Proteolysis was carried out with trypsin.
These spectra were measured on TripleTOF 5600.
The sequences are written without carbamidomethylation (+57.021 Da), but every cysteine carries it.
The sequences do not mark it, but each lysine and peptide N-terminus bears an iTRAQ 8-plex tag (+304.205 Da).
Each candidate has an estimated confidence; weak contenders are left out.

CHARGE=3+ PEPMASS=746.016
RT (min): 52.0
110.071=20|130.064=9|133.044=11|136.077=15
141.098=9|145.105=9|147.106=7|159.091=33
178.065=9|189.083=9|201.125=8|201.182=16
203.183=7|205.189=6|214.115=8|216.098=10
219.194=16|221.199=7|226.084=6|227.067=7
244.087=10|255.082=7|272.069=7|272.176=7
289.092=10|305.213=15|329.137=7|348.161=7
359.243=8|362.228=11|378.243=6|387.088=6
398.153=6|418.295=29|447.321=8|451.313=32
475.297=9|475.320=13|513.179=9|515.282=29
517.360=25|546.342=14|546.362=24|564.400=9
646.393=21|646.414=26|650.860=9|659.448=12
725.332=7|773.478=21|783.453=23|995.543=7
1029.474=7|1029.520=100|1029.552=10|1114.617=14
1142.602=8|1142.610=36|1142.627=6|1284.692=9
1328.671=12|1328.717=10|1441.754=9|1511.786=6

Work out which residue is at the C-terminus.
Glycine [G].

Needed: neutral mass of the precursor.
2235.026 Da, found by subtracting 1.00728 from the m/z and multiplying the difference by 3.

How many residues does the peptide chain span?
Peptide length = 16 residues.

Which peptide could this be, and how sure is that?
IVEHMDLWLSQCQDTG (prob. 0.99)

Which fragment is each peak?
1029.520 (b6), 1142.610 (b7), 159.091 (W immonium), 418.295 (b1), 646.414 (b3), 517.360 (b2), 783.453 (b4), 110.071 (H immonium), 1114.617 (a7), 1328.717 (b8), 1441.754 (b9)

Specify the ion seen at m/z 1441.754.
That's b9 at m/z 1441.754, in other words the first 9 residues (IVEHMDLWL), charge 1+.

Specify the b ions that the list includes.
b1, b2, b3, b4, b6, b7, b8 and b9.